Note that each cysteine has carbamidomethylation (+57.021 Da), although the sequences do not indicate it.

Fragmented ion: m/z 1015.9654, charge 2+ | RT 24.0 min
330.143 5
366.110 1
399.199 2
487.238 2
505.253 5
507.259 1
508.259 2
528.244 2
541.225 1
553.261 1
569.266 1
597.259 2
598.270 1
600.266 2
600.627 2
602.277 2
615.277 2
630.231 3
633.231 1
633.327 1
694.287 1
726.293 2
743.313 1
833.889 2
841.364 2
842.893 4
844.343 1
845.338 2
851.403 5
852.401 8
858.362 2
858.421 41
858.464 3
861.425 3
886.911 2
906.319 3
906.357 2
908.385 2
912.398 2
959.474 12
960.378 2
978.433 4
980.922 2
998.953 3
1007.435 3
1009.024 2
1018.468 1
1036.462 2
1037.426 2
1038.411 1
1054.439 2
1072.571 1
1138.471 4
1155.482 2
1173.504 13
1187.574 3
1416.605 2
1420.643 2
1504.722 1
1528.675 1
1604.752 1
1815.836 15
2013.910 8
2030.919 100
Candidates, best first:
1) SQNPTSNDDLTPQQQMAR, probability 0.99
PTMs: none
Formula: C80H131N27O33S
Calculated mass: 2029.9123 Da
Precursor mass error: +1.9 ppm
Explained intensity: 68%
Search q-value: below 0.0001
Organism: Caulobacter vibrioides
Measured neutral mass: 2029.916 Da
Order not shown by the fragments: S1-Q2, N7-D8, P12-Q14, Q15-R18
Explained peaks:
330.143 5 b3
366.110 1 unknown
399.199 2 unknown
487.238 2 unknown
505.253 5 y4
507.259 1 unknown
508.259 2 unknown
528.244 2 b5
541.225 1 unknown
553.261 1 unknown
569.266 1 unknown
597.259 2 b6-H2O
598.270 1 unknown
600.266 2 unknown
600.627 2 unknown
602.277 2 unknown
615.277 2 b6
630.231 3 unknown
633.231 1 unknown
633.327 1 unknown
694.287 1 unknown
726.293 2 unknown
743.313 1 unknown
833.889 2 unknown
841.364 2 unknown
842.893 4 y15-NH3^2
844.343 1 b8
845.338 2 unknown
851.403 5 y15^2
852.401 8 unknown
858.362 2 unknown
858.421 41 y7
858.464 3 unknown
861.425 3 unknown
886.911 2 unknown
906.319 3 unknown
906.357 2 unknown
908.385 2 unknown
912.398 2 unknown
959.474 12 y8
960.378 2 unknown
978.433 4 unknown
980.922 2 unknown
998.953 3 unknown
1007.435 3 p-NH3^2
1009.024 2 unknown
1018.468 1 unknown
1036.462 2 unknown
1037.426 2 unknown
1038.411 1 unknown
1054.439 2 b10-H2O
1072.571 1 y9
1138.471 4 unknown
1155.482 2 b11-H2O
1173.504 13 b11
1187.574 3 y10
1416.605 2 unknown
1420.643 2 unknown
1504.722 1 unknown
1528.675 1 unknown
1604.752 1 y14
1815.836 15 y16
2013.910 8 unknown
2030.919 100 p

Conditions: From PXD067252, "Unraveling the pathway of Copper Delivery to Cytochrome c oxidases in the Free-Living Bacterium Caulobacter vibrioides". Biological source: Caulobacter vibrioides NA1000. Experimental condition: strain: NA1000; material: whole cells. Digestion enzyme: trypsin. Tandem mass spectra were obtained on timsTOF Pro.